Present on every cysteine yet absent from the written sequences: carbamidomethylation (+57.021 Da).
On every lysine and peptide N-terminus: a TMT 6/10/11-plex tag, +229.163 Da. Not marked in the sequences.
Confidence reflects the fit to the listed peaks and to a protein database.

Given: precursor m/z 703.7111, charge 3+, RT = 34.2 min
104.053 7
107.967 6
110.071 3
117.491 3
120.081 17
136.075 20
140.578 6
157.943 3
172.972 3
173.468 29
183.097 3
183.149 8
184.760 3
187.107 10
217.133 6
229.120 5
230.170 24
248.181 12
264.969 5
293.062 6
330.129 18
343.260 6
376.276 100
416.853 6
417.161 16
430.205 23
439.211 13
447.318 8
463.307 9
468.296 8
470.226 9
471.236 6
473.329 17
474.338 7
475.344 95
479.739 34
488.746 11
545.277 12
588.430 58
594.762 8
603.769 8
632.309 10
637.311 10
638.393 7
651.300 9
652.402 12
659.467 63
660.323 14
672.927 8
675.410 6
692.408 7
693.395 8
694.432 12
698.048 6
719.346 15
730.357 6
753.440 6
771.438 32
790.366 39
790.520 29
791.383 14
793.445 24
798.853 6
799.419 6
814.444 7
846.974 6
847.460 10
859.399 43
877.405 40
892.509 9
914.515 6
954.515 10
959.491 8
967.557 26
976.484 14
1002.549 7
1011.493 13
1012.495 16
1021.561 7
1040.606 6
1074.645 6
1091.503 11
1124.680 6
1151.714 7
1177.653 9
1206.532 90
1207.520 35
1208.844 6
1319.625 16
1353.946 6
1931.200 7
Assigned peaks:
y1 +K: 376.276
y2 +V: 475.344
y3 +L: 588.430
y4 +A: 659.467
y5 +M: 790.520
b3 +EAD: 545.277
b4 +S: 632.309
b5 +S: 719.346
b6 +A: 790.366
b7 +S: 877.405
b8 +V: 976.484
b9 +D: 1091.503
b10 +D: 1206.532
b11 +L: 1319.625
b7-H2O: 859.399
precursor-NH3^3+: 698.048
internal SV: 187.107
internal DL: 229.120
internal VDD: 330.129
internal SVDD: 417.161
Imm-M: 104.053
intact tag: 230.170
Assignment: EADSSASVDDLMALVK [confident, 99%]
Modified residues: only the fixed ones
Molecular formula: C84[13C]8H155N19[15N]2O32S
Calculated monoisotopic mass: 2108.1077 Da
Precursor mass error: +1.8 ppm
Explained intensity: 51%
Bond coverage: 13 of 15
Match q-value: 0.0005
Taxon: Chlamydomonas reinhardtii

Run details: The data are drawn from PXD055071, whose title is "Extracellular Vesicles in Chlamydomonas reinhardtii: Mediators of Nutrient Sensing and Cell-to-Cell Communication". The sample originates from Chlamydomonas reinhardtii. Recorded for this sample: material: extracellular vesicles from culture medium. Proteolysis was carried out with trypsin. Peptides were fragmented with HCD and the spectra were recorded on Orbitrap Fusion.